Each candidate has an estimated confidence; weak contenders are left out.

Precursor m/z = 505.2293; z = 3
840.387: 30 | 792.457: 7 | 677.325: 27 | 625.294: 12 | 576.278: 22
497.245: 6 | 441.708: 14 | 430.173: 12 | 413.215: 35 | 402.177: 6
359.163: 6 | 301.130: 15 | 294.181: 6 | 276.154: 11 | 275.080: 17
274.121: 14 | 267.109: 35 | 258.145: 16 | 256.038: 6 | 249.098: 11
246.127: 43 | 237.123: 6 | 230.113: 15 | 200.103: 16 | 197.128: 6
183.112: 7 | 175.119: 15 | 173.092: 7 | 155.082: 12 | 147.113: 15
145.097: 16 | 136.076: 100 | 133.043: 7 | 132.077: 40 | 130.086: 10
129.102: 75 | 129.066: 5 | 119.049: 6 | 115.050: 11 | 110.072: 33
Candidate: NC(cam)TAGAVYTYHEK
Confidence: 0.99
Calculated mass: 1512.6667 Da | Matched intensity: 73% | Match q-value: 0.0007 | Order not fixed by the main ion series: N1-C2, T3-V7
Labelled peaks:
  136.076 Y immonium
  129.102 y1-18
  267.109 int. HE
  413.215 y3
  110.072 H immonium
  840.387 y6
  677.325 y5
  576.278 y4
  275.080 b2
  200.103 int. AGA
  145.097 int. TA-28
  258.145 y2-18
  301.130 int. YH
  230.113 int. TAG
  147.113 y1
  155.082 int. TA-18
  430.173 int. YHE
  276.154 y2
  249.098 int. HE-18
  130.086 y1-17
  173.092 int. TA
  133.043 C(cam) immonium
  402.177 int. TYH
  129.066 int. AG

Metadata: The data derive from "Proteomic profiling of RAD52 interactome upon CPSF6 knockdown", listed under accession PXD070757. Origin (species): Homo sapiens. Sample details: strain: HEK293T; material: cells; genotype: control shRNA; extract: anti-FLAG immunoprecipitation. Proteolysis: trypsin. Fragmentation: HCD; instrument: Q Exactive.